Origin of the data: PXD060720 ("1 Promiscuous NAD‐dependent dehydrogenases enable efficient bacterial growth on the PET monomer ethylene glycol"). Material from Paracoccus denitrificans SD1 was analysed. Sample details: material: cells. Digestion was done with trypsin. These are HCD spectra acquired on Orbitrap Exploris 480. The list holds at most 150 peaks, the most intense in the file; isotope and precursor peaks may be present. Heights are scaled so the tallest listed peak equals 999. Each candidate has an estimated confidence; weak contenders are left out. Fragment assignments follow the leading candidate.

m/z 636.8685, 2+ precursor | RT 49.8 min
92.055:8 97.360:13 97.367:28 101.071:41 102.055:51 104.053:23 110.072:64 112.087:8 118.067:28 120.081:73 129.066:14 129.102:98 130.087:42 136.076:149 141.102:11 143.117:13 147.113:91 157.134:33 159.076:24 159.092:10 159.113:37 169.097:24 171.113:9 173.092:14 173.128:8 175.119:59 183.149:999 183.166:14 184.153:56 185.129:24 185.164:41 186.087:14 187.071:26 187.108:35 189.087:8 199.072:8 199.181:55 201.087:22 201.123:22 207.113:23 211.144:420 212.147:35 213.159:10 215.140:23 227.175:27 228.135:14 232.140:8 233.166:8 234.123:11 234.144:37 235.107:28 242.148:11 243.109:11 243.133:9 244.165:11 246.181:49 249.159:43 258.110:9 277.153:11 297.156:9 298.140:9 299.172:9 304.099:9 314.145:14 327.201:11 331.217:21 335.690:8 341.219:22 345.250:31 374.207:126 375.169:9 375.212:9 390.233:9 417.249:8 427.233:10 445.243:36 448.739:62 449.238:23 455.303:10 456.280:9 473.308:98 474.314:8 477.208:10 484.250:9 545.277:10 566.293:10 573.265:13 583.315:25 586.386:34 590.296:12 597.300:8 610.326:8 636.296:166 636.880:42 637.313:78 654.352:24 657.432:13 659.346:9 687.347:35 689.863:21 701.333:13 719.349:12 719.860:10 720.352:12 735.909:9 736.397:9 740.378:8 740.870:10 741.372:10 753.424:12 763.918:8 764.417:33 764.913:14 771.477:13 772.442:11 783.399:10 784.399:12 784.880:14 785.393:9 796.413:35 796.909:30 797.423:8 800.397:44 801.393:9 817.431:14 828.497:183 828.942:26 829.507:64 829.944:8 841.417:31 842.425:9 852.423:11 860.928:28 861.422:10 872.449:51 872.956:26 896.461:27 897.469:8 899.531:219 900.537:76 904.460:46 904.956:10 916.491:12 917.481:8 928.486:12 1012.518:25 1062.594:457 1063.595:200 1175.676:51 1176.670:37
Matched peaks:
mz,ion
147.113,y1 +K
246.181,y2 +V
345.250,y3 +V
473.308,y4 +Q
657.432,y6 +AI
771.477,y7 +N
828.497,y8 +G
899.531,y9 +A
1062.594,y10 +Y
1175.676,y11 +I
211.144,b2 +PI
374.207,b3 +Y
445.243,b4 +A
687.347,b7 +GNA
928.486,b9 +IQ
129.102,y1-H2O
130.087,y1-NH3
456.280,y4-NH3
427.233,b4-H2O
783.399,b8-NH3
183.149,a2
417.249,a4
659.346,a7
129.066,internal-AG
157.134,internal-AI-CO
185.129,internal-AI
186.087,internal-NA
207.113,internal-YA-CO
228.135,internal-QV
235.107,internal-YA
242.148,internal-IQ
243.109,internal-AGN
249.159,internal-IY-CO
277.153,internal-IY
299.172,internal-NAI
314.145,internal-AGNA
327.201,internal-QVV
341.219,internal-IQV
101.071,Imm-Q
136.076,Imm-Y
184.153,a2 isotope
212.147,b2 isotope
375.212,b3 isotope
474.314,y4 isotope
829.507,y8 isotope
900.537,y9 isotope
1063.595,y10 isotope
1176.670,y11 isotope
Suggested sequence: PIYAGNAIQVVK
Certainty: firm
Next best: none close
Mods: none
Theoretical neutral mass: 1271.7238 Da
Error: -1.0 ppm
Share of listed intensity explained: 64%
Bonds covered: 11 of 11
Taxon: Paracoccus denitrificans
Order not shown by the fragments: none